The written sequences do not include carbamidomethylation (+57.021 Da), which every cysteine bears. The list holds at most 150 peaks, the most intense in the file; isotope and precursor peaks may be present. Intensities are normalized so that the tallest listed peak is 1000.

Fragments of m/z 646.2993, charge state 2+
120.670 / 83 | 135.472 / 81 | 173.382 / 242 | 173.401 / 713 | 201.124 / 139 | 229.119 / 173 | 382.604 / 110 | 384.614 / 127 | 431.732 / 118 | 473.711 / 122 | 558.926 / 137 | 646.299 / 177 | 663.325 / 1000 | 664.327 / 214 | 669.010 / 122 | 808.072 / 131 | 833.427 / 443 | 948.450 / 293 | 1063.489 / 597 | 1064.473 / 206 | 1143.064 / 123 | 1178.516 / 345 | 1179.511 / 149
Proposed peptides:
1) LDDDGLGNGPYR	fairly high
Molecular formula: C54H82N16O21
Calculated mass: 1290.5840 Da
Precursor error: +0.0 ppm
Bond coverage: 5 of 11
Measured neutral mass: 1290.584 Da
Order not fixed by the main ion series: G5-L6, G7-R12
Annotated peaks: 201.124 = a2; 229.119 = b2; 646.299 = precursor++; 663.325 = y6; 664.327 = y6 13C; 833.427 = y8; 948.450 = y9; 1063.489 = y10; 1178.516 = y11; 1179.511 = y11 13C

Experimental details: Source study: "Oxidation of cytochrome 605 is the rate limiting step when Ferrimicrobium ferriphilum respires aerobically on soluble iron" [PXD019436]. Material from Ferrimicrobium acidiphilum DSM 19497 was analysed. Sample conditions: run type: fraction series; strain: DSM 19497; material: cells; fraction: basic reverse phase fraction 03. The enzyme used for digestion was trypsin. Which instrument and fragmentation? Orbitrap Fusion and HCD.